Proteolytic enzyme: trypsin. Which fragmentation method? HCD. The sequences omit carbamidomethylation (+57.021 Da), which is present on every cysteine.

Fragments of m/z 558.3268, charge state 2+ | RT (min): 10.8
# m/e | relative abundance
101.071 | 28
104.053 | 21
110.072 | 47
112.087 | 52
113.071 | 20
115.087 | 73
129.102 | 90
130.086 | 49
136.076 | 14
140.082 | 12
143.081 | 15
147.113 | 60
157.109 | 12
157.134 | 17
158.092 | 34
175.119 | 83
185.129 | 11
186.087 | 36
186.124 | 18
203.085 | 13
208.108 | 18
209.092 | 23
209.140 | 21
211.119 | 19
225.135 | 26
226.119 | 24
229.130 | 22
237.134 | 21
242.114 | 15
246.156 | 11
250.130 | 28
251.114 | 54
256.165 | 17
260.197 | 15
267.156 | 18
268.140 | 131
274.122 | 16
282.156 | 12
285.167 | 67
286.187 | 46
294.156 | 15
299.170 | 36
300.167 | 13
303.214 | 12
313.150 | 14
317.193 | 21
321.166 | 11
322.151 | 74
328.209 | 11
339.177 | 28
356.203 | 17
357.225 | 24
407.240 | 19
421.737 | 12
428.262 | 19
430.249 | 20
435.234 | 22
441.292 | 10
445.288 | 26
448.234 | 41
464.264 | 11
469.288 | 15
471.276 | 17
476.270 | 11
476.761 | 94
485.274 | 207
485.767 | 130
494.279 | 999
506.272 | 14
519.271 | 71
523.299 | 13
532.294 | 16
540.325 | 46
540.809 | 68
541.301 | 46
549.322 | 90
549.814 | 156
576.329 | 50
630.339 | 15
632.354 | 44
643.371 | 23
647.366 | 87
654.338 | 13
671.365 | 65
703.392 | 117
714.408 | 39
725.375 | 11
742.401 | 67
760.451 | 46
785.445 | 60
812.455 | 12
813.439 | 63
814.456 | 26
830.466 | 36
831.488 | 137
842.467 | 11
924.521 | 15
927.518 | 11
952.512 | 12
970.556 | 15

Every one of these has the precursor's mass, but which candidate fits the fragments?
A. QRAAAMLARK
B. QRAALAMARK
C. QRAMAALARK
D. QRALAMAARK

D, QRALAMAARK.

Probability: 99%
Peaks accounted for: 485.274 = b9^2; 549.814 = prec-NH3^2; 831.488 = y8; 268.140 = b2-NH3; 476.761 = b9-NH3^2; 549.322 = prec-H2O^2; 129.102 = y1-H2O; 647.366 = y6; 285.167 = b2; 742.401 = b7; 671.365 = b6; 813.439 = b8; 147.113 = y1; 785.445 = a8; 112.087 = immonium R-NH3; 576.329 = y5; 130.086 = y1-NH3; 760.451 = y7; 540.325 = b5; 286.187 = y2-NH3; 714.408 = a7; 339.177 = b3-NH3; 101.071 = a1; 814.456 = y8-NH3; 445.288 = y4; 357.225 = y3-NH3; 643.371 = a6; 104.053 = immonium M; 428.262 = y4-NH3; 267.156 = b2-H2O; 256.165 = ALA internal; 356.203 = b3; 274.122 = AMA internal; 630.339 = y6-NH3; 469.288 = b4; 970.556 = y9-NH3; 523.299 = b5-NH3; 654.338 = b6-NH3; 952.512 = b9-NH3; 303.214 = y2; 328.209 = a3; 725.375 = b7-NH3; 476.270 = b9-H2O^2; 441.292 = a4